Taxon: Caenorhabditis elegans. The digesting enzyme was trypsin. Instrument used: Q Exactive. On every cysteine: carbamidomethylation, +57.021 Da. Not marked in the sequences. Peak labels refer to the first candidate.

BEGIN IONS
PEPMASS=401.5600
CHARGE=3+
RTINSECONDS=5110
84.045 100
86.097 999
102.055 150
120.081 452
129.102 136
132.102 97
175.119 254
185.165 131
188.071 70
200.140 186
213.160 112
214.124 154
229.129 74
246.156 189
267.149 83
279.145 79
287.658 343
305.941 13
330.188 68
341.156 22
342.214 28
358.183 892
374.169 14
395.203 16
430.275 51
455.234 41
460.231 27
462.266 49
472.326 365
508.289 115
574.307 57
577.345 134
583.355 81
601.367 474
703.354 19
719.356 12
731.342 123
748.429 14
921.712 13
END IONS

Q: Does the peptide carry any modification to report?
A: Modifications to report: none.

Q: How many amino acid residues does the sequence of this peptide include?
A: 10 residues long.

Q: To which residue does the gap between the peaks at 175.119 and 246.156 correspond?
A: The interval measures 71.037 and matches alanine (A), residue mass 71.037.

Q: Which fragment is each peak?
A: y1 +R at 175.119, y2 +A at 246.156, y4 +LL at 472.326, y5 +E at 601.367, y6 +F at 748.429, b3 +SRN at 358.183, b4 +P at 455.234, b6 +FE at 731.342, y2-NH3 at 229.129, y3-NH3 at 342.214, y5-H2O at 583.355, b3-NH3 at 341.156, a3 at 330.188, a6 at 703.354, int PFE at 374.169, imm. E-H2O at 84.045, imm. L/I at 86.097, imm. E at 102.055, imm. F at 120.081

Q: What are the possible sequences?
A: SRNPFELLAR
Match probability: 0.99

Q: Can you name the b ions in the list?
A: b3, b4 and b6.